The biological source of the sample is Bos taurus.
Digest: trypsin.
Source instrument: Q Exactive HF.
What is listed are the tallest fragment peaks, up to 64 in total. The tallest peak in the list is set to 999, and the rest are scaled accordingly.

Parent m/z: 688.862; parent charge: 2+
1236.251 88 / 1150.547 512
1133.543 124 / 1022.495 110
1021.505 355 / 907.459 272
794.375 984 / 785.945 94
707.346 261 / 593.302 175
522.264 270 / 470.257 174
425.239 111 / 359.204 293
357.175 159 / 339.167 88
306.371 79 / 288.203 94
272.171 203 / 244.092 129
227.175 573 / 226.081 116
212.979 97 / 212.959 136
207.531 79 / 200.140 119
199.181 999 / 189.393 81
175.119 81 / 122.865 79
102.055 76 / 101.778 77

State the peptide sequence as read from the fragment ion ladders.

Neutral precursor mass: 1375.709 Da, from m/z 688.862 at charge 2+.

y ions in order from the C-terminus, measured from water plus a proton (19.018):
y1 175.119: +156.101 = R
y2 272.171: +97.052 = P
y3 359.204: +87.033 = S
y4 522.264: +163.060 = Y
y5 593.302: +71.038 = A
y6 707.346: +114.044 = N
y7 794.375: +87.029 = S
y8 907.459: +113.084 = L/I
y9 1021.505: +114.046 = N
y10 1150.547: +129.042 = E
From the end of the y ladder to the whole peptide (MH+): 226.17 = perhaps L/I + L/I

b ions read from the N-terminal end; the starting point is a proton (1.007):
b2 227.175: +226.168 = perhaps L/I + L/I
b4 470.257: +243.082 = maybe D + Q, or E + N, or G + W; order not shown

Sequence with mass gaps: <226.168>ENLSNAYSPR. Read L as L or I.

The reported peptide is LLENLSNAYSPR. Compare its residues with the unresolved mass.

The gap of 226.168 is LL, calculated 226.168.
The whole peptide comes to 1375.710 Da, against 1375.709 measured.

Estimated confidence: 99%
Fragment annotation: {"102.055": "Imm-E", "175.119": "y(1)", "199.181": "a(2)", "226.081": "int. EN-18", "227.175": "b(2)", "244.092": "int. EN", "272.171": "y(2)", "339.167": "int. LEN-18", "357.175": "int. LEN", "359.204": "y(3)", "470.257": "b(4)", "522.264": "y(4)", "593.302": "y(5)", "707.346": "y(6)", "794.375": "y(7)", "907.459": "y(8)", "1021.505": "y(9)", "1150.547": "y(10)"}